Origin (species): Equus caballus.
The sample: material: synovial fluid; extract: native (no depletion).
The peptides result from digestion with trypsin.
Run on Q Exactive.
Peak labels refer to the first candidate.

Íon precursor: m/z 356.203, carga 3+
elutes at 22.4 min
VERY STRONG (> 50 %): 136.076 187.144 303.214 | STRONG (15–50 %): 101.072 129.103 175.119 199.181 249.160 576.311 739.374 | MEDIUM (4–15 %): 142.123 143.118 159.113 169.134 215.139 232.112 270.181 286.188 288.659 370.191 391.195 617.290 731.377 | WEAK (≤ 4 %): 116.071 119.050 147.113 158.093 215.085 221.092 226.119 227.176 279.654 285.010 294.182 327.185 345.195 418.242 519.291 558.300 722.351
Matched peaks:
* 175.12 = y1
* 303.21 = y2
* 418.24 = y3
* 519.29 = y4
* 576.31 = y5
* 288.66 = y5 2+
* 739.37 = y6
* 370.19 = y6 2+
* 215.14 = b2
* 158.09 = y1-NH3
* 286.19 = y2-NH3
* 558.30 = y5-H2O
* 279.65 = y5-H2O 2+
* 722.35 = y6-NH3
* 187.14 = a2
* 199.18 = int(LI-CO)
* 221.09 = int(YG)
* 227.18 = int(LI)
* 136.08 = immonium Y
Proposed peptides: {"TLIYGTN[+0.9840]KR": 0.99}
Chemical formula: C47H79N13O15; Theoretical neutral mass: 1065.5819 Da; Intensity explained: 72%; Bond coverage: 7 of 8; Organism: Equus caballus; Measured neutral mass: 1065.587 Da